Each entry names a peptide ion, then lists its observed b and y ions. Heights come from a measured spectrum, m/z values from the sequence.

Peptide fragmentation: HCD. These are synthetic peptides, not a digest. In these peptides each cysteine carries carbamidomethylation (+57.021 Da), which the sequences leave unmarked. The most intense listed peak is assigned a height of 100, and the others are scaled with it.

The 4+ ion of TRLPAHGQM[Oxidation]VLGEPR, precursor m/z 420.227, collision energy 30
175.119 14 y1
186.124 1 b3++
258.156 1 b2
272.172 59 y2
336.840 2 b9+++
338.698 2 b6++
367.209 7 b7++
371.240 5 b3
401.214 1 y3
431.238 100 b8++
458.236 89 y4
504.756 72 b9++
539.330 5 b5
554.290 15 b10++
571.320 27 y5
676.389 6 b6
733.410 2 b7
752.390 5 b14++

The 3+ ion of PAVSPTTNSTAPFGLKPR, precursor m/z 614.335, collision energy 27
169.097 69 b2
175.119 13 y1
268.166 32 b3
272.172 16 y2
355.198 25 b4
407.750 63 y7++
443.269 16 y8++
570.372 9 y5
644.854 11 y12++
743.904 100 y14++
768.389 9 b8
787.420 90 y15++
814.493 90 y7
836.954 53 y16++
855.421 10 b9
872.473 18 y17++
885.531 14 y8
956.468 9 b10
1027.505 16 b11

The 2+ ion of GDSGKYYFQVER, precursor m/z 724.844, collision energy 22
173.056 1 b2
175.119 7 y1
260.088 1 b3
304.162 3 y2
317.109 2 b4
403.230 4 y3
445.204 10 b5
531.289 6 y4
566.793 7 y8++
595.304 7 y9++
608.267 13 b6
638.820 100 y10++
678.357 13 y5
696.333 1 y11++
771.331 7 b7
841.420 24 y6
918.399 3 b8
1004.484 39 y7
1046.458 2 b9
1132.579 2 y8
1145.526 2 b10
1274.569 3 b11

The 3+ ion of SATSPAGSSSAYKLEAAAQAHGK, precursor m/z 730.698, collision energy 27
159.076 10 b2
204.134 1 y2
260.124 7 b3
341.193 1 y3
341.685 1 y7++
347.156 5 b4
377.204 1 y8++
412.230 1 y4
444.209 1 b5
498.267 1 y10++
515.246 1 b6
540.289 1 y5
562.315 1 y11++
611.326 2 y6
643.846 1 y12++
659.299 1 b8
682.363 3 y7
719.346 3 b15++
722.881 2 y14++
753.400 4 y8
766.397 4 y15++
809.913 4 y16++
838.424 15 y17++
873.942 10 y18++
882.443 4 y9
922.469 100 y19++
965.984 23 y20++
995.527 3 y10
1016.508 14 y21++

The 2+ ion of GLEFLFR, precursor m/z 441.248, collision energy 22
171.113 66 b2
300.155 23 b3
322.187 29 y2
356.195 14 y5++
435.271 24 y3
582.340 74 y4
711.382 100 y5

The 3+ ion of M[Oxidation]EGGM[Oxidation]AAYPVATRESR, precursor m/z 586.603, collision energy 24
175.119 1 y1
262.151 4 y2
277.085 17 b2
334.107 4 b3
391.128 2 b4
458.254 14 y8++
538.164 4 b5
539.786 16 y9++
575.304 27 y10++
609.201 1 b6
610.823 33 y11++
680.238 1 b7
684.340 9 y12++
712.851 22 y13++
741.362 100 y14++
748.829 3 b14++
805.883 15 y15++
843.301 1 b8

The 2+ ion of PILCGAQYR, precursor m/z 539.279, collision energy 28
175.119 6 y1
211.144 57 b2
324.228 13 b3
338.182 2 y2
377.669 5 y6++
434.211 9 y7++
466.241 4 y3
484.259 6 b4
490.753 2 y8++
537.278 3 y4
594.299 27 y5
754.330 52 y6
867.414 100 y7
980.498 14 y8

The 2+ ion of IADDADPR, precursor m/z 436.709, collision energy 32
175.119 6 y1
185.128 9 b2
272.172 100 y2
300.155 2 b3
387.199 1 y3
415.182 1 b4
458.236 4 y4
486.219 1 b5
573.263 4 y5
601.246 1 b6
688.290 14 y6
759.327 16 y7

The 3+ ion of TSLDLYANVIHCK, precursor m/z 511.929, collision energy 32
147.113 9 y1
189.087 71 b2
222.605 3 y3++
279.147 6 y4++
302.171 3 b3
307.143 65 y2
328.681 3 y5++
385.703 9 y6++
417.198 15 b4
421.221 16 y7++
444.202 100 y3
502.753 46 y8++
530.282 6 b5
557.286 70 y4
559.295 37 y9++
616.808 43 y10++
656.355 28 y5
673.350 23 y11++
693.345 3 b6
694.337 2 b12++
716.866 10 y12++
764.383 2 b7
770.398 53 y6
841.435 86 y7
878.425 2 b8
977.494 1 b9
1004.498 51 y8
1117.582 8 y9
1232.609 9 y10

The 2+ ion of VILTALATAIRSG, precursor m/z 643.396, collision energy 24
163.071 5 y2
213.160 97 b2
319.172 38 y3
326.244 36 b3
394.735 1 y8++
427.292 23 b4
430.253 1 y9++
432.257 37 y4
480.777 3 y10++
498.329 42 b5
503.294 40 y5
537.319 23 y11++
562.364 32 b11++
593.861 1 y12++
604.341 79 y6
605.880 4 b12++
611.413 30 b6
675.378 100 y7
682.450 18 b7
783.497 6 b8
788.462 74 y8
854.535 4 b9
859.500 40 y9
960.547 56 y10
967.619 5 b10
1073.631 54 y11
1123.720 3 b11
1186.715 2 y12

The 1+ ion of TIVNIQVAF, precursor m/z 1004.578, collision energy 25
428.250 67 b4
464.250 50 y4
541.334 95 b5
577.334 17 y5
669.393 56 b6
768.461 100 b7
839.499 25 b8

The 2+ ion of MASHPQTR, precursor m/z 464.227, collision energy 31
175.119 11 y1
203.085 8 b2
251.143 2 y4++
276.167 9 y2
290.117 2 b3
319.672 18 y5++
363.188 16 y6++
398.707 16 y7++
404.225 3 y3
427.176 9 b4
501.278 100 y4
638.337 10 y5
725.369 22 y6
796.406 12 y7